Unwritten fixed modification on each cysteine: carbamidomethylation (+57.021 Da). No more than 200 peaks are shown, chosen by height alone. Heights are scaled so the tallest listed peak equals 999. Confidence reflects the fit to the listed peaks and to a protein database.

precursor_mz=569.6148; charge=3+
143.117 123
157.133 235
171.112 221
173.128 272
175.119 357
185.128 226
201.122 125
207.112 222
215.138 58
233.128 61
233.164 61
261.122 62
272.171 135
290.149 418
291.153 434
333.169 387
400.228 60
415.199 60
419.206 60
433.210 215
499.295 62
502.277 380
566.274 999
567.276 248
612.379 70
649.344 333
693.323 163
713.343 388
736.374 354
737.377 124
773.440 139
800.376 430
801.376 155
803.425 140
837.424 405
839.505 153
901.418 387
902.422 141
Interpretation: LATM[+15.9949]PYITSFFM[+15.9949]PR
Confidence: very high, 99%
Molecular formula: C79H119N17O21S2 | Calculated monoisotopic mass: 1705.8208 Da | Precursor error: +1.0 ppm | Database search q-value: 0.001 | Stretches of unproven order: L1-A2, T3-M4, P5-Y6
Fragment assignments:
| m/z | ion |
|---|---|
| 157.133 | a2 |
| 175.119 | y1 |
| 185.128 | b2 |
| 215.138 | IT internal |
| 233.128 | PY-CO internal |
| 261.122 | PY internal |
| 272.171 | y2 |
| 415.199 | b4-H2O |
| 419.206 | y3 |
| 433.210 | b4 |
| 502.277 | y4-CH4SO |
| 566.274 | y4 |
| 567.276 | y4 iso1 |
| 649.344 | y5-CH4SO |
| 693.323 | b6 |
| 713.343 | y5 |
| 736.374 | y6-CH4SO |
| 737.377 | y6-CH4SO iso1 |
| 800.376 | y6 |
| 801.376 | y6 iso1 |
| 837.424 | y7-CH4SO |
| 901.418 | y7 |
| 902.422 | y7 iso1 |

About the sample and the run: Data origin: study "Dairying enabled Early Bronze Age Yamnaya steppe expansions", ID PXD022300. The sample: organism: Homo sapiens; material: dental calculus (ancient). Peptides were produced with trypsin as the protease. Instrument used: Q Exactive HF.